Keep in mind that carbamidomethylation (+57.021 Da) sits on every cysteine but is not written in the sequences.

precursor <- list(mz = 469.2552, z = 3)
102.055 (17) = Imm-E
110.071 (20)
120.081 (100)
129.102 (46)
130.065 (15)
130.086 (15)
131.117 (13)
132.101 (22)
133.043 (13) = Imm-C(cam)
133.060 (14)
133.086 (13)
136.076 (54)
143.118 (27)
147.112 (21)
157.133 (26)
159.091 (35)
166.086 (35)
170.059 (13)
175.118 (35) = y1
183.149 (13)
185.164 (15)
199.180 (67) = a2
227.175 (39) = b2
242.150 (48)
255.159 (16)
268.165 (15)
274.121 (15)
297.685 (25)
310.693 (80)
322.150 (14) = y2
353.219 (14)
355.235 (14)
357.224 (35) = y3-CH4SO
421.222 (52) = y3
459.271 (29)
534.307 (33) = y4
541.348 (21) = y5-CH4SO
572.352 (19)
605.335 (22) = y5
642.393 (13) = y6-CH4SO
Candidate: LLLCEATAIVM[Oxidation]R [0.99]
Modifications: oxidation on M11
Molecular formula: C60H108N16O18S2
Precursor mass error: -2.2 ppm
Bond coverage: 6 of 11
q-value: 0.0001
Order not shown by the fragments: L3-T7

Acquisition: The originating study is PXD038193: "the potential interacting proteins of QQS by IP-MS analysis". Sample: Arabidopsis thaliana. Experimental condition: material: anthers; time: flower stage 12-15; genotype: wild type; extract: anti-FLAG immunoprecipitation. The enzyme used for digestion was trypsin. Fragmentation: HCD; instrument: LTQ.